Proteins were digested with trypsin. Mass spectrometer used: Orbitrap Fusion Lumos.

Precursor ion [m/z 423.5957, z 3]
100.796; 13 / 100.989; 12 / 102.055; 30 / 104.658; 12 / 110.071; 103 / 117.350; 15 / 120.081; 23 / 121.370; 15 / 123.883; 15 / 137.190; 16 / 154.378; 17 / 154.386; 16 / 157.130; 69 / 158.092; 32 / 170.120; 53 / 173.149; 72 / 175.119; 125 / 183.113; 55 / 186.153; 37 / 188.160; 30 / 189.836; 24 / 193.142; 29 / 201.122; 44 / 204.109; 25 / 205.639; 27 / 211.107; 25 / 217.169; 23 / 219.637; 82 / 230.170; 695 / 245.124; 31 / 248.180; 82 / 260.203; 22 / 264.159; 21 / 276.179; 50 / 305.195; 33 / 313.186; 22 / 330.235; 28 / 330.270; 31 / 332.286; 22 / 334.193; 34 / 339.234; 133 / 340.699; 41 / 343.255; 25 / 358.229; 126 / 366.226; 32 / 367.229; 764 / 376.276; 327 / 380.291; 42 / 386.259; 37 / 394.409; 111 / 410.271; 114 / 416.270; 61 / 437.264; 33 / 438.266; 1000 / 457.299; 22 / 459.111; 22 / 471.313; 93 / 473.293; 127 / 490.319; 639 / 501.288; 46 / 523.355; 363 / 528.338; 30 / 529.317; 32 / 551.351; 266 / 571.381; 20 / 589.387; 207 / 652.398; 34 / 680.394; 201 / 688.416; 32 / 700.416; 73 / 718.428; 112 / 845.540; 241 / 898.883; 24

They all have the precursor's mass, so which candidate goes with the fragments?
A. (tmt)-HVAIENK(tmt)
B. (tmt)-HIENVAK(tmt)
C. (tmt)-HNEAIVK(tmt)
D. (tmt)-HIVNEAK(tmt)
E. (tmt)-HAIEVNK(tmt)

Answer E: (tmt)-HAIEVNK(tmt).

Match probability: 99%
Peaks accounted for: 376.276 [y1]; 490.319 [y2]; 589.387 [y3]; 718.428 [y4]; 367.229 [b1]; 438.266 [b2]; 219.637 [b2++]; 551.351 [b3]; 276.179 [b3++]; 680.394 [b4]; 340.699 [b4++]; 473.293 [y2-NH3]; 571.381 [y3-H2O]; 700.416 [y4-H2O]; 339.234 [a1]; 410.271 [a2]; 523.355 [a3]; 652.398 [a4]; 102.055 [imm E]; 110.071 [imm H]; 230.170 [tag ion]